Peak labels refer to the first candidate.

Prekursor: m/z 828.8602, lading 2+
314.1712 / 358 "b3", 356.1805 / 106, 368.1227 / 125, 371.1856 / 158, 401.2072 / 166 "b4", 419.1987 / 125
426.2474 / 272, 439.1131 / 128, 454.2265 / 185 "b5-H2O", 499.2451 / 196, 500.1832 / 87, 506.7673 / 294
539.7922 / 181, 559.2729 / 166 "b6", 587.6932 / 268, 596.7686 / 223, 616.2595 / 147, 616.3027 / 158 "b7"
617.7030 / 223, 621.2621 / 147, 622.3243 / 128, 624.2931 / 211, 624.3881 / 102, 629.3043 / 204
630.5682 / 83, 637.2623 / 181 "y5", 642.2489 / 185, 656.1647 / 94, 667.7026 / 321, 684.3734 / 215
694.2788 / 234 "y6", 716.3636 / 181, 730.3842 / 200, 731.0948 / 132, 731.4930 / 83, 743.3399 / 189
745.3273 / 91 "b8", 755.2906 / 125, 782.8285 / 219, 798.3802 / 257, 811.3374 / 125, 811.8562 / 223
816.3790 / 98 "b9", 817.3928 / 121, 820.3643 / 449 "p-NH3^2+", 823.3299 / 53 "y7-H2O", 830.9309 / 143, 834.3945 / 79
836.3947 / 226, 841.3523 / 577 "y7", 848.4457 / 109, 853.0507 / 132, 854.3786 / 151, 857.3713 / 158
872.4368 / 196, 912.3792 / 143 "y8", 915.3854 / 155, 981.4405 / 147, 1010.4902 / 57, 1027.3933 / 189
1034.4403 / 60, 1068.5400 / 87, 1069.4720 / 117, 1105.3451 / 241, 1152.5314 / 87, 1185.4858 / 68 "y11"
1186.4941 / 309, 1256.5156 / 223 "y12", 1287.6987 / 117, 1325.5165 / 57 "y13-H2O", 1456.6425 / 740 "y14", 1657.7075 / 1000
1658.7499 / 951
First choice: AEISASGEAFGEM[+15.9949]GER
Estimated confidence: confident, 99%
Molecular formula: C67H105N19O28S
Theoretical neutral mass: 1655.7097 Da
Error: -2.3 ppm
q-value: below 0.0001
Protein's organism: Brucella abortus

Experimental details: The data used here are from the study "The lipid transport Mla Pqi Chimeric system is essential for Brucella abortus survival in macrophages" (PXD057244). Sample organism: Brucella abortus. Recorded for this sample: material: cell lysate; extract: Strep-tag affinity pull-down of MpcA (MagStrep XT beads). The peptides come from proteins digested with trypsin. The measurements were made on timsTOF Pro.